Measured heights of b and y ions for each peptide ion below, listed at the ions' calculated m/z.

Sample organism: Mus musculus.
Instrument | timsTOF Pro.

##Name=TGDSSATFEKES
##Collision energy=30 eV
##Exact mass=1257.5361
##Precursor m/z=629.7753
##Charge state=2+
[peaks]
> 361.135 22 = b(4)
> 363.187 99 = y(3)
> 448.167 27 = b(5)
> 492.230 67 = y(4)
> 519.205 96 = b(6)
> 620.252 100 = b(7)
> 639.298 52 = y(5)
> 740.346 73 = y(6)
> 767.321 55 = b(8)
> 811.383 44 = y(7)
> 896.363 57 = b(9)
> 898.415 51 = y(8)
> 985.447 62 = y(9)
> 1024.458 56 = b(10)
> 1100.474 61 = y(10)

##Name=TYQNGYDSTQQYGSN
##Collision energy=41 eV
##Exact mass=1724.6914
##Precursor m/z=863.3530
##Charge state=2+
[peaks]
> 393.177 36 = b(3)
> 440.178 100 = y(4)
> 568.236 30 = y(5)
> 696.295 31 = y(6)
> 727.305 39 = b(6)
> 797.342 31 = y(7)
> 842.332 22 = b(7)
> 929.364 18 = b(8)
> 999.401 25 = y(9)
> 1030.411 6 = b(9)

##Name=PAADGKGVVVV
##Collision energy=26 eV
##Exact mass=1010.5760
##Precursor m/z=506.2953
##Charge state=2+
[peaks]
> 540.278 66 = b(6)
> 597.299 49 = b(7)
> 657.429 24 = y(7)
> 696.367 100 = b(8)
> 772.456 68 = y(8)
> 795.436 85 = b(9)
> 843.493 20 = y(9)
> 894.504 62 = b(10)
> 914.531 39 = y(10)

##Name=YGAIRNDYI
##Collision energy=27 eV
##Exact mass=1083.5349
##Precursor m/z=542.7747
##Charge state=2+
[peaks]
> 295.165 41 = y(2)
> 405.213 20 = b(4)
> 524.235 10 = y(4)
> 561.314 14 = b(5)
> 675.357 15 = b(6)
> 680.336 10 = y(5)
> 790.384 65 = b(7)
> 793.420 13 = y(6)
> 864.457 49 = y(7)
> 921.479 100 = y(8)
> 953.448 32 = b(8)

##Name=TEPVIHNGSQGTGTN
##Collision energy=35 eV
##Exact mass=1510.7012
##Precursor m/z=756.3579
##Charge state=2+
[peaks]
> 328.150 34 = b(3)
> 392.178 51 = y(4)
> 427.219 31 = b(4)
> 449.199 38 = y(5)
> 540.303 48 = b(5)
> 577.258 52 = y(6)
> 664.290 24 = y(7)
> 677.362 24 = b(6)
> 721.311 59 = y(8)
> 791.405 24 = b(7)
> 835.354 29 = y(9)
> 848.426 27 = b(8)
> 935.458 33 = b(9)
> 972.413 100 = y(10)
> 1063.517 37 = b(10)
> 1085.497 37 = y(11)

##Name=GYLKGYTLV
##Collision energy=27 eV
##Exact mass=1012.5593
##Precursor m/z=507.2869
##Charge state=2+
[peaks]
> 332.218 20 = y(3)
> 462.271 28 = b(4)
> 495.281 49 = y(4)
> 519.293 24 = b(5)
> 680.398 42 = y(6)
> 682.356 50 = b(6)
> 783.404 100 = b(7)
> 793.482 60 = y(7)
> 896.488 23 = b(8)

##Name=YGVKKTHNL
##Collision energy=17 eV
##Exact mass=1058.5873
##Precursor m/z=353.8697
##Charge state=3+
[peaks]
> 339.203 44 = b(6)++
> 370.724 54 = y(6)++
> 383.204 33 = y(3)
> 407.732 41 = b(7)++
> 420.259 58 = y(7)++
> 448.769 100 = y(8)++
> 464.754 40 = b(8)++
> 484.251 23 = y(4)
> 576.350 21 = b(5)
> 612.346 31 = y(5)
> 677.398 33 = b(6)
> 740.441 29 = y(6)